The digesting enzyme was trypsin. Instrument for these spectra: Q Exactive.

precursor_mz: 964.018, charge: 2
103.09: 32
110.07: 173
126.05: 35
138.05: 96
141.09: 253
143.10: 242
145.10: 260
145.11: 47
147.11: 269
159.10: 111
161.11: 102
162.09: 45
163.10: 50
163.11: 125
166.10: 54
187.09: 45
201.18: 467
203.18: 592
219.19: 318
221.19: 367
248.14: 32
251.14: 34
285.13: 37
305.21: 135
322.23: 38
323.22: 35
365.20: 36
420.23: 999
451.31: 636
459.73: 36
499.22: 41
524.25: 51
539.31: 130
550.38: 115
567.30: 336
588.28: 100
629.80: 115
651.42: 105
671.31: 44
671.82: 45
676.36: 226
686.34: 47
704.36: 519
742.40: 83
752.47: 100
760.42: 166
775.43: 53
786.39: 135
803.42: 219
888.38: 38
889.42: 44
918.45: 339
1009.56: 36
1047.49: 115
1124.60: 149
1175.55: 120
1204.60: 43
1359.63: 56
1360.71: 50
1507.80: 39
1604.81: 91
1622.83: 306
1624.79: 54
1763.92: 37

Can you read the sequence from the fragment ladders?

Precursor neutral mass is 1926.021 Da (m/z 964.018, charge state 2+).

Series: y; read from: C-terminus; start: water plus a proton (19.018):
y1 451.31: +432.29 = K(+304.21)
y2 550.38: +99.07 = V
y3 651.42: +101.04 = T
y4 752.47: +101.05 = T
y6 1009.56: +257.09 = a gap that fits E + Q (order open)
y7 1124.60: +115.04 = D
y9 1360.71: +236.11 = a gap that fits H + V (order open)
What remains between the final y ion and the whole peptide (MH+)? 566.32 = a gap that fits D + F, or V + Y, after taking off the terminal +304.21 (order open)

b ladder (N-terminus first), start = proton (1.007):
b1 420.23: +419.22 = D with the terminal +304.21
b2 567.30: +147.07 = F
b3 704.36: +137.06 = H
b4 803.42: +99.06 = V
b5 918.45: +115.03 = D
b6 1047.49: +129.04 = E
b7 1175.55: +128.06 = Q

Peptide: (itraq8)-DFHVDEQTTVK(itraq8) | calculated mass: 1926.031 Da.

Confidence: 99%
Peak assignments: 110.07 -> immonium H; 285.13 -> internal FH; 420.23 -> b1; 451.31 -> y1; 459.73 -> b5^2; 499.22 -> internal FHVD; 524.25 -> b6^2; 539.31 -> a2; 550.38 -> y2; 567.30 -> b2; 588.28 -> b7^2; 629.80 -> b8-H2O^2; 651.42 -> y3; 676.36 -> a3; 686.34 -> b3-H2O; 704.36 -> b3; 752.47 -> y4; 775.43 -> a4; 803.42 -> b4; 918.45 -> b5; 1009.56 -> y6; 1047.49 -> b6; 1124.60 -> y7; 1175.55 -> b7; 1359.63 -> b9-H2O; 1360.71 -> y9; 1507.80 -> y10